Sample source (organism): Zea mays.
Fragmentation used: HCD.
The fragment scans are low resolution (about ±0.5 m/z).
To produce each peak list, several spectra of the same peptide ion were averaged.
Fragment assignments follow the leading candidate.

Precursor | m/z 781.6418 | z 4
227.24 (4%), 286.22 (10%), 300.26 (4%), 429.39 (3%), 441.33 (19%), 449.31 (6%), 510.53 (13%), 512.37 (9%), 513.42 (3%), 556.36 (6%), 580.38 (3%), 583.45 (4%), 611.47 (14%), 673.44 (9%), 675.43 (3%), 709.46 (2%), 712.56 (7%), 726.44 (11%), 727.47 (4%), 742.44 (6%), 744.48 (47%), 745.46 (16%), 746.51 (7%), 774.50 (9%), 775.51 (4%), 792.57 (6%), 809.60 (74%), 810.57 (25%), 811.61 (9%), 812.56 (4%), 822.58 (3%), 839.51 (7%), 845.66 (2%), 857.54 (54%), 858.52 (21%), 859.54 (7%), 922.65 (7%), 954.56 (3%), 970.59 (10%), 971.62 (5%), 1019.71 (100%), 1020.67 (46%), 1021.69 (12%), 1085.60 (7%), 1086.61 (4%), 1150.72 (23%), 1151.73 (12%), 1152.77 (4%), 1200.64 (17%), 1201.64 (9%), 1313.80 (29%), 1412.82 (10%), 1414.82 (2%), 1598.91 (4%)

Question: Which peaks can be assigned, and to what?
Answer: 611.47 y5, 712.56 y6, 809.60 y7, 922.65 y8, 1019.71 y9, 510.53 y9 2+, 1150.72 y10, 1313.80 y11, 1412.82 y12, 742.44 y13 2+, 1598.91 y14, 673.44 b6, 744.48 b7, 857.54 b8, 429.39 b8 2+, 970.59 b9, 1085.60 b10, 1200.64 b11, 792.57 y7-NH3, 726.44 b7-H2O, 839.51 b8-H2O, 727.47 b7-H2O iso1, 745.46 b7 iso1, 810.57 y7 iso1, 858.52 b8 iso1, 971.62 b9 iso1, 1020.67 y9 iso1, 1086.61 b10 iso1, 1151.73 y10 iso1, 1201.64 b11 iso1

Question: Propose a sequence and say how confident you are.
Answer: LHGSYDALLDDPDIDAVYMPLPTSLHVR
How sure: 99%

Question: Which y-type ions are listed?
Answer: y5, y6, y7, y8, y9, y10, y11, y12, y13 and y14.